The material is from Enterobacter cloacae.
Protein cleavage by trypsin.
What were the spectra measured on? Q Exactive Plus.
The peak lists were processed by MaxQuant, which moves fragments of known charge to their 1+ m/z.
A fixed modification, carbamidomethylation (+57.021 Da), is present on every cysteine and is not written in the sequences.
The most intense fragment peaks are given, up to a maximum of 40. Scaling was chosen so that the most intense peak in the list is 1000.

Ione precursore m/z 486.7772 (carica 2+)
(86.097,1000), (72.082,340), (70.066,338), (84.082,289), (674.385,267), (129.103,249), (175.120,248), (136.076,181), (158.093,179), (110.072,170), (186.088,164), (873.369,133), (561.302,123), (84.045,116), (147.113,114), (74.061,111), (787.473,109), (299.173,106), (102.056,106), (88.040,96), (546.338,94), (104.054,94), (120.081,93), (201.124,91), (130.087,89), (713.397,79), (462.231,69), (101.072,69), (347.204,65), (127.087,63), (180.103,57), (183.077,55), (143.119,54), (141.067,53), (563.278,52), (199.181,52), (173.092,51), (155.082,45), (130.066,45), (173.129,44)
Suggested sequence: NAILVN[+0.9840]TAR 99%
Modified residues: deamidation on N6
Formula: C41H73N13O14
Precursor mass error: -0.2 ppm
Bond coverage: 6 of 8
Stretches of unproven order: N1-A2, T7-A8
Fragment ions:
* 72.08 = imm V
* 74.06 = imm T
* 86.10 = imm L/I
* 155.08 = int TA-H2O
* 158.09 = a2
* 173.09 = int TA
* 175.12 = y1
* 186.09 = b2
* 299.17 = b3
* 347.20 = y3
* 462.23 = y4
* 561.30 = y5
* 674.39 = y6
* 787.47 = y7